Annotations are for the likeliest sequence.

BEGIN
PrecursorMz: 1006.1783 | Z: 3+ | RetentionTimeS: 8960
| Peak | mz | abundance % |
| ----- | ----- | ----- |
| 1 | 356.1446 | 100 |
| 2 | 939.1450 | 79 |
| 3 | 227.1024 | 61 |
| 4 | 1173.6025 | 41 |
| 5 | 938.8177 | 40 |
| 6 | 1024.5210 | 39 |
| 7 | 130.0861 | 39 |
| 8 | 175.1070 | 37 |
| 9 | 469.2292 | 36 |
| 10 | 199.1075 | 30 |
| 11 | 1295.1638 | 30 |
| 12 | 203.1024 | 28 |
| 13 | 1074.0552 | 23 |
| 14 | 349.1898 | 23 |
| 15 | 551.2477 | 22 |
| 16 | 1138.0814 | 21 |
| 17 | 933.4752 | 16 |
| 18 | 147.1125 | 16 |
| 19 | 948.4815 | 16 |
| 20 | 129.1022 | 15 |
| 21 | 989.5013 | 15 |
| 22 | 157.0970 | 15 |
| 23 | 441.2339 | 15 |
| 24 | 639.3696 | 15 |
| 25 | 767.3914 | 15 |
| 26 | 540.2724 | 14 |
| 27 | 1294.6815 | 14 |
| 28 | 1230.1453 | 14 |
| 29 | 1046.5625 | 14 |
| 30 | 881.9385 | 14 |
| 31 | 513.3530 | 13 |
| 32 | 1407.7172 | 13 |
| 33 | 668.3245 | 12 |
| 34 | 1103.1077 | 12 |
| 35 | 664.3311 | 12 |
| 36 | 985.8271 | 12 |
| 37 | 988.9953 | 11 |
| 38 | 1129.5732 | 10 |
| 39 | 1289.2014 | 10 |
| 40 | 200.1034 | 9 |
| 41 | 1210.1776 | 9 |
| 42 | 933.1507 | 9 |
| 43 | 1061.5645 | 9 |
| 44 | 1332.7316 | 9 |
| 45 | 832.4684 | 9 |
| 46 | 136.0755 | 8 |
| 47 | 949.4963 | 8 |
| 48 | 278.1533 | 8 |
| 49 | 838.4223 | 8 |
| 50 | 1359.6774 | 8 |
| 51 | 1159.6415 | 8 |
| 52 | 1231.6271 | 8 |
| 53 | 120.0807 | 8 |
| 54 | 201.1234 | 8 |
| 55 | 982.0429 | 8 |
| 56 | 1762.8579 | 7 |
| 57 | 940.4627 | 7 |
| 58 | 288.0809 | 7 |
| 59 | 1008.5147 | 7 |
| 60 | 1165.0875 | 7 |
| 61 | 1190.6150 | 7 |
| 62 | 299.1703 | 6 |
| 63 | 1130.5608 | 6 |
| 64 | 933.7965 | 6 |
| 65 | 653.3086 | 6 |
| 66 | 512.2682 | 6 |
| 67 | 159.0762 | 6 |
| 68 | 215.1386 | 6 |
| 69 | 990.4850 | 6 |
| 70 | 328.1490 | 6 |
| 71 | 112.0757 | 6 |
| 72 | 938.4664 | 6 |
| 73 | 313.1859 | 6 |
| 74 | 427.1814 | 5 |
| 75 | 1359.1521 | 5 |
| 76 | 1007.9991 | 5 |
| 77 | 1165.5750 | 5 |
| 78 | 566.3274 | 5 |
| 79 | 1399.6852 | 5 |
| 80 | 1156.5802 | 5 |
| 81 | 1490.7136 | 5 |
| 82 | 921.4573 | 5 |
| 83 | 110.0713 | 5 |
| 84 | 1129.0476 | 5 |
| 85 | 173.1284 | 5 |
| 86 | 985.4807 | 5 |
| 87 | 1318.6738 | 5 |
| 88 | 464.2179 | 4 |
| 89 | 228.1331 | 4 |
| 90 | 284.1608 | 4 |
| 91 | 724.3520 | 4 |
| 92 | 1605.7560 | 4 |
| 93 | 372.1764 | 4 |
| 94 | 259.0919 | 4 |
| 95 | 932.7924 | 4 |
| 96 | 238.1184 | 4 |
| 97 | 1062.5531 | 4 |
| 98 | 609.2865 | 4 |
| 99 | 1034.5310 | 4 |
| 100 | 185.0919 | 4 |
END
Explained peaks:
- 147.1125: y1
- 278.1533: y2
- 349.1898: y3
- 464.2179: y4
- 551.2477: y5
- 664.3311: y6
- 948.4815: y9
- 1061.5645: y10
- 1190.6150: y11
- 838.4223: y16++
- 1762.8579: y17
- 881.9385: y17++
- 938.4664: y18++
- 988.9953: y19++
- 1024.5210: y20++
- 1074.0552: y21++
- 1138.0814: y22++
- 1173.6025: y23++
- 1230.1453: y24++
- 1407.7172: y27++
- 203.1024: b2
- 129.1022: y1-H2O
- 130.0861: y1-NH3
- 1129.5732: y22-NH3++
- 1165.0875: y23-NH3++
- 185.0919: b2-H2O
- 653.3086: b6-H2O
- 724.3520: b7-H2O
- 175.1070: a2
- 299.1703: internal AQV
- 313.1859: internal IAQ
- 328.1490: internal TPE
- 356.1446: internal PEE
- 372.1764: internal EEI
- 469.2292: internal PEEI
- 668.3245: internal PEEIAQ
- 989.5013: y19++ isotope
Best candidate: TTPEEIAQVATISANGDKEIGNIISDAMK - near certain
PTMs: none | Chemical formula: C127H214N34O48S | Calculated monoisotopic mass: 3015.5070 Da | Matched intensity: 49% | Cleavages seen: 19 of 28 | Protein match: 60 kDa heat shock protein, mitochondrial (HSPD1, P10809) | Protein positions: 163-191 | Protein's organism: Homo sapiens

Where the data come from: Organism: Homo sapiens. Sample conditions: strain: primary erythroid progenitor (CFU-E) cells; material: whole cell lysate; clinical group: healthy donor; treatment: unstimulated, growth factor deprived; method: label-free LC-MS/MS, Q Exactive. These are HCD spectra.